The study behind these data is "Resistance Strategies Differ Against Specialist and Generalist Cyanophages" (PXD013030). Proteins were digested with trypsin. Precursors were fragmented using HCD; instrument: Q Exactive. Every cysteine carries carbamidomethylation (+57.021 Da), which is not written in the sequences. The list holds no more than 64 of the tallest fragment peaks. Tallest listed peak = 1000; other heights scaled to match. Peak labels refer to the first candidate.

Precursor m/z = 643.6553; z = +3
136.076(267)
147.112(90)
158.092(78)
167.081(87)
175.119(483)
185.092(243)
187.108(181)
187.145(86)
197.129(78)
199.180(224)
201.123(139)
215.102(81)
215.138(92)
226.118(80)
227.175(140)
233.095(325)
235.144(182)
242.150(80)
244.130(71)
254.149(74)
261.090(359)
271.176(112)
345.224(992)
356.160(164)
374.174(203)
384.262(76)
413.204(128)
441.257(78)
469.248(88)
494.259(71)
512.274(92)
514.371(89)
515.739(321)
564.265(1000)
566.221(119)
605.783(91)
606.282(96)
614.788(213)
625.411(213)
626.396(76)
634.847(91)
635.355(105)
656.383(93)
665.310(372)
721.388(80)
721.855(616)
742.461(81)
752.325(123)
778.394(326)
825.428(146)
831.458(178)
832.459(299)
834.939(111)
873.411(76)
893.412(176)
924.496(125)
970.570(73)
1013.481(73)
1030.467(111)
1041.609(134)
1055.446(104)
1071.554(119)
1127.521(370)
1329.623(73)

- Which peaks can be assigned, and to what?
  175.12 (y1); 893.41 (y7); 1030.47 (y8); 515.74 (y8++); 1127.52 (y9); 564.27 (y9++); 614.79 (y10++); 1329.62 (y11); 665.31 (y11++); 721.86 (y12++); 834.94 (y14++); 261.09 (b2); 374.17 (b3); 158.09 (y1-NH3); 605.78 (y10-H2O++); 606.28 (y10-NH3++); 469.25 (b4-H2O); 233.10 (a2); 187.15 (internal IT-CO); 197.13 (internal IT-H2O); 199.18 (internal LI-CO); 215.14 (internal IT); 227.18 (internal LI)

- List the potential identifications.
  EMLIITTPHDQEAFQR [99%]

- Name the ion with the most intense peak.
  The ion observed at m/z 564.265 is y9++. It represents the last 9 residues (PHDQEAFQR), charge 2+.

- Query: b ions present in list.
  b2 and b3.